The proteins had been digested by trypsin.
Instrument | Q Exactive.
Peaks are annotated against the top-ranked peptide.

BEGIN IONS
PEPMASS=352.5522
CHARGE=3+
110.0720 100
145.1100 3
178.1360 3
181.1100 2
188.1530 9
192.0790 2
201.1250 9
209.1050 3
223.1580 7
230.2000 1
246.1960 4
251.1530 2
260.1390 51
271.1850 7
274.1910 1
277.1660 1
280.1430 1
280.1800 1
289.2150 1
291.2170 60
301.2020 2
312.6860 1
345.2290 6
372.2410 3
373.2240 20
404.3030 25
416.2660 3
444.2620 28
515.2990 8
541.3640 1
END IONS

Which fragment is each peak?
291.2170 y1, 404.3030 y2, 541.3640 y3, 271.1850 y3++, 260.1390 b1, 373.2240 b2, 444.2620 b3, 515.2990 b4, 274.1910 y1-NH3, 345.2290 a2, 416.2660 a3, 181.1100 int. AH-CO, 209.1050 int. AH, 223.1580 int. HI-CO, 251.1530 int. HI, 280.1430 int. AAH, 110.0720 immonium H, 145.1100 tag ion

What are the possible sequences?
1. [iTRAQ4plex]-DIAAHIK[iTRAQ4plex] (confidence 0.99)